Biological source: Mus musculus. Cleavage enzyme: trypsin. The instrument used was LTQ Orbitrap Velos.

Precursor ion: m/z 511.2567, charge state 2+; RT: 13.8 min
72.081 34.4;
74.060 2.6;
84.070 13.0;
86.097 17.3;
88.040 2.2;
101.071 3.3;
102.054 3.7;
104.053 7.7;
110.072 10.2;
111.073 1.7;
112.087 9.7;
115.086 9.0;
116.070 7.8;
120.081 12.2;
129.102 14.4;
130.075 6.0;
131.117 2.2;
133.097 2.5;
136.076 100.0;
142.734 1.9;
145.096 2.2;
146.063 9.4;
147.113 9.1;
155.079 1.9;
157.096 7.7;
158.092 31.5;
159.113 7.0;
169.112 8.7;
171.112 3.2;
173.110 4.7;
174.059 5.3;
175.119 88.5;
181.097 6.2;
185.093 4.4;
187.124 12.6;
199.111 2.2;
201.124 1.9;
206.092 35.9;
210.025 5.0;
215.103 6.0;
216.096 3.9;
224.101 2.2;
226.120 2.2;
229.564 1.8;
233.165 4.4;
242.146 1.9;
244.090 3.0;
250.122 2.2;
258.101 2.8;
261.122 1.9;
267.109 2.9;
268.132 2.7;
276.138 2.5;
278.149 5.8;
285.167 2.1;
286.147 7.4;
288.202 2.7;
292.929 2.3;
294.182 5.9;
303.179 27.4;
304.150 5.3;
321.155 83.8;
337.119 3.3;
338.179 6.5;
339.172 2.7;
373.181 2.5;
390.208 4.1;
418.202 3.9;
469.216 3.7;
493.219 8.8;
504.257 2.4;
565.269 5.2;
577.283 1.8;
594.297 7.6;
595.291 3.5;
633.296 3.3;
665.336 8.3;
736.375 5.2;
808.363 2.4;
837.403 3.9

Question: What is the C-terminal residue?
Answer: Arginine (R).

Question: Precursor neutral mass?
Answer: The m/z less the proton mass (1.00728), all multiplied by 2, is 1020.499 Da.

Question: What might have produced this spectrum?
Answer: SPTAAGFSQR (prob. 99%)

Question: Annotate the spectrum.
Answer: y1 +R (175.119) | y2 +Q (303.179) | y3 +S (390.208) | y5 +GF (594.297) | y6 +A (665.336) | y7 +A (736.375) | b2 +SP (185.093) | y1-NH3 (158.092) | y2-H2O (285.167) | y2-NH3 (286.147) | y3-NH3 (373.181) | y5-NH3 (577.283) | b3-H2O (268.132) | b4-H2O (339.172) | a2 (157.096) | immonium T (74.060) | immonium Q (101.071) | immonium R-NH3 (112.087) | immonium F (120.081)

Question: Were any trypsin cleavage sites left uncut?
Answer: Missed sites: 0.

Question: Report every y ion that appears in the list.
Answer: y1, y2, y3, y5, y6 and y7.